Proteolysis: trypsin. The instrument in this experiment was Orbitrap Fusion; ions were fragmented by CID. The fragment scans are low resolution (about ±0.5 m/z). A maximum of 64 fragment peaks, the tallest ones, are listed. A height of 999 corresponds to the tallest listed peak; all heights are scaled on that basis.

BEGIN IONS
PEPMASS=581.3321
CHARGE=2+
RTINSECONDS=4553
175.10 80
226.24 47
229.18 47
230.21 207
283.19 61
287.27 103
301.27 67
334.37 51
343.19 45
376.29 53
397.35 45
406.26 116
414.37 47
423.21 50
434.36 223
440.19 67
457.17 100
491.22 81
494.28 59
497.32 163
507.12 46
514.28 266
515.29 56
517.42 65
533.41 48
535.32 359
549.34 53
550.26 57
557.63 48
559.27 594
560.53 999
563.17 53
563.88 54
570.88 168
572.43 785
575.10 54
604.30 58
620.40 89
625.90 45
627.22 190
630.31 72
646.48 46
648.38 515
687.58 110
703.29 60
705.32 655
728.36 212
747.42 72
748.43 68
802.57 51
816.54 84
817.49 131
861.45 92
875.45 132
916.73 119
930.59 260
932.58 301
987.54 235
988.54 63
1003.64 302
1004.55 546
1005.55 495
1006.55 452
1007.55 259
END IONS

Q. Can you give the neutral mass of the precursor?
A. 1160.650 Da, i.e. (m/z − 1.00728) × 2.

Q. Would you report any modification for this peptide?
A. Yes: a TMT 6/10/11-plex tag on the N-terminus.

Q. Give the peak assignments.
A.
- y1, 175.10
- y4, 457.17
- y4++, 229.18
- y5, 514.28
- y6, 627.22
- y7, 728.36
- y8, 875.45
- b1, 287.27
- b2, 434.36
- b3, 535.32
- b4, 648.38
- b5, 705.32
- b6, 802.57
- b7, 930.59
- b8, 987.54
- y3-NH3, 343.19
- y4-NH3, 440.19
- y5-NH3, 497.32
- b3-H2O, 517.42
- b4-H2O, 630.31
- a2, 406.26
- a4, 620.40
- precursor-H2O++, 572.43
- y5 iso1, 515.29
- b8 iso1, 988.54

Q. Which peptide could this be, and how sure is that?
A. (tmt)-GFTLGPQGR (0.99)

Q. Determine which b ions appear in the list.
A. b1, b2, b3, b4, b5, b6, b7 and b8.

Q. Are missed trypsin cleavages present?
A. It has none.

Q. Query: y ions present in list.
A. y1, y4, y5, y6, y7 and y8.

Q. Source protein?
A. Zinc finger protein (PAPYR_435, A0ABQ8UVP6), residues 90 to 98.